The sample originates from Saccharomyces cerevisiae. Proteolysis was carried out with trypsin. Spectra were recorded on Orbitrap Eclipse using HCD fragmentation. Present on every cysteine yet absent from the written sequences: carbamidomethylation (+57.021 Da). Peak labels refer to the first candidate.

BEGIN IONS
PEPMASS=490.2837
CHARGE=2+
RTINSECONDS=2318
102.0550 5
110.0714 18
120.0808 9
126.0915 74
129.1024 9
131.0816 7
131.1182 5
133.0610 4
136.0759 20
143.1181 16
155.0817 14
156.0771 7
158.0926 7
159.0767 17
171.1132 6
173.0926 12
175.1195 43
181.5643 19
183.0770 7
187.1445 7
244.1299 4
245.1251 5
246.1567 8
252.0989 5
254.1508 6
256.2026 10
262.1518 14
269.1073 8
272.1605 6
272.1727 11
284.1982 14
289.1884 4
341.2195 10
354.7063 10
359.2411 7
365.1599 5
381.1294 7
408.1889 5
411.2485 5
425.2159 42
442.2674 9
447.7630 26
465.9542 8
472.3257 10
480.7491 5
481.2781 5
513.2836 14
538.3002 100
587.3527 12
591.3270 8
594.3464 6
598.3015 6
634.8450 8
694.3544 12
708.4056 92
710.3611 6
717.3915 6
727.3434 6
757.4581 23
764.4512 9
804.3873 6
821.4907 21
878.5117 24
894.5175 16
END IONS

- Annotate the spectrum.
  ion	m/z
y1	175.1195
y2	262.1518
y3	425.2159
y4	538.3002
y5	708.4056
y5++	354.7063
y6	821.4907
y6++	411.2485
y7	878.5117
b2	159.0767
b3	272.1605
b4	442.2674
y1-NH3	158.0926
y2-NH3	245.1251
y3-NH3	408.1889
b3-H2O	254.1508
a2	131.0816
prec-H2O++	481.2781
int GL	171.1132
int LK[Acetyl]-CO	256.2026
int LK[Acetyl]	284.1982
int GLK[Acetyl]	341.2195
K(ac)-NH3 immonium	126.0915
Y immonium	136.0759
K(ac) immonium	143.1181

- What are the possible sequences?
  TGLK[Acetyl]LYSR
Match confidence: confident, 99%

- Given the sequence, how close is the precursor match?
  The expected m/z is 490.2822, making the error +3.1 ppm.

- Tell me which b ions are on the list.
  b2, b3 and b4.

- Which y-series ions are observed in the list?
  y1, y2, y3, y4, y5, y6 and y7.

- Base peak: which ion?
  Ion: y4. m/z: 538.3002. Corresponds to the last 4 residues (LYSR), charge 1+.